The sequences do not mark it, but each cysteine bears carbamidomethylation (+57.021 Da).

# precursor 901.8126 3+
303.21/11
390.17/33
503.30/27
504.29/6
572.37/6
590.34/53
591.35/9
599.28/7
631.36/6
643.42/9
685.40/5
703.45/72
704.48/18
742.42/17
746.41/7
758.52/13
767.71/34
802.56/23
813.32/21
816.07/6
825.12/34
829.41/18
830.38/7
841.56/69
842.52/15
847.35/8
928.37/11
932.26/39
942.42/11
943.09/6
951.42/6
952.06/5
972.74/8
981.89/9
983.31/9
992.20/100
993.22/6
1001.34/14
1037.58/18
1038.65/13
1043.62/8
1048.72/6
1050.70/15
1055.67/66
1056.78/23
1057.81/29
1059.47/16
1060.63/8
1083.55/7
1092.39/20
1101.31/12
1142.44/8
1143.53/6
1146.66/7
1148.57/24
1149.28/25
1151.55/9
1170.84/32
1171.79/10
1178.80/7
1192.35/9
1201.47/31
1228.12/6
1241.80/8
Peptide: VVFGPELVTLDPEEQFTVLSLSAGR
Certainty: 0.99
Lower-ranked matches: none
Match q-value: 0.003; Species: Rattus norvegicus; Precursor neutral mass: 2702.416 Da; Stretches of unproven order: V1-G4, P5-L7, T9-L10, P12-E14, F16-T17, A23-R25
Identified fragments: 303.21 y3; 390.17 y4; 503.30 y5; 504.29 y5 iso1; 572.37 y6-H2O; 590.34 y6; 591.35 y6 iso1; 685.40 y7-H2O; 703.45 y7; 704.48 y7 iso1; 742.42 b7; 758.52 y14-H2O^2; 767.71 y14^2; 802.56 y8; 816.07 y15-H2O^2; 825.12 y15^2; 841.56 b8; 842.52 b8 iso1; 932.26 y17^2; 942.42 b9 or b17-H2O^2; 972.74 y18-H2O^2; 981.89 y18^2; 992.20 b18-H2O^2; 1001.34 b18^2; 1048.72 b19-H2O^2; 1050.70 y10; 1055.67 b10; 1056.78 b10 iso1; 1057.81 b19^2; 1101.31 b20^2; 1151.55 y21^2; 1170.84 y22-H2O^2 or b11; 1178.80 y11; 1192.35 b22-H2O^2; 1201.47 b22^2

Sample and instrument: The study's record names Mus musculus and Rattus norvegicus. Experimental condition: material: brain membrane fraction; treatment: affinity purification with anti-NLGN2; method: Orbitrap Elite, CID top10. Protease used: trypsin. Low-resolution MS/MS; allow 0.5 m/z on fragment masses.